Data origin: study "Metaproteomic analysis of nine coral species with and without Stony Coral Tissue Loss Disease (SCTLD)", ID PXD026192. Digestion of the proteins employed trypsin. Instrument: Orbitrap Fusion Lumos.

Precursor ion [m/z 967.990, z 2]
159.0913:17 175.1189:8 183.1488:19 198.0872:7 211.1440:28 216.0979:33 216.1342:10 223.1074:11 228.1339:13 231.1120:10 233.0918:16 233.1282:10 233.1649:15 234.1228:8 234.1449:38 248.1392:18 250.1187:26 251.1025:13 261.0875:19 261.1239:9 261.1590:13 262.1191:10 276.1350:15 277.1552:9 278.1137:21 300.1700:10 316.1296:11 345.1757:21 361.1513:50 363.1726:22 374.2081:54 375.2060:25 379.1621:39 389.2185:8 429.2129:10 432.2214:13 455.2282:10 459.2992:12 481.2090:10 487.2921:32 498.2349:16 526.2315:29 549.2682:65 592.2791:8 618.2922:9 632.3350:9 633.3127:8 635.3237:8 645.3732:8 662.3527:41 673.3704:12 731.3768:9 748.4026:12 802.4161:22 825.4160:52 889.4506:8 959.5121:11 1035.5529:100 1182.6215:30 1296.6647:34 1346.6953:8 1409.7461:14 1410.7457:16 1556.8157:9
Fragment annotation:
234.1449 y2 +SK
549.2682 y4 +WE
662.3527 y5 +L
825.4160 y6 +Y
1035.5529 y8 +PI
1182.6215 y9 +F
1296.6647 y10 +N
1409.7461 y11 +I
1556.8157 y12 +F
251.1025 b2 +YS
379.1621 b3 +Q
526.2315 b4 +F
216.1342 y2-H2O
345.1757 y3-H2O
233.0918 b2-H2O
361.1513 b3-H2O
223.1074 a2
498.2349 a4
183.1488 int. PI-CO
198.0872 int. SQ-H2O
211.1440 int. PI
216.0979 int. SQ
228.1339 int. IN
233.1649 int. FI-CO
234.1228 int. NF-CO
248.1392 int. QF-CO
261.1590 int. FI
262.1191 int. NF
276.1350 int. QF
277.1552 int. IY
300.1700 int. LW
316.1296 int. WE
374.2081 int. PIY
375.2060 int. FIN
389.2185 int. QFI
429.2129 int. LWE
487.2921 int. PIYL
592.2791 int. YLWE
673.3704 int. PIYLW
802.4161 int. PIYLWE
159.0913 imm W
1410.7457 y11 isotope
Call: YSQFINFPIYLWESK (confidence 99%)
Chemical formula: C96H131N19O24
Monoisotopic mass: 1933.9614 Da
Share of listed intensity explained: 79%
Bonds covered: 10 of 14
Precursor neutral mass: 1933.965 Da
Order not shown by the fragments: Y1-S2, P8-I9, W12-E13, S14-K15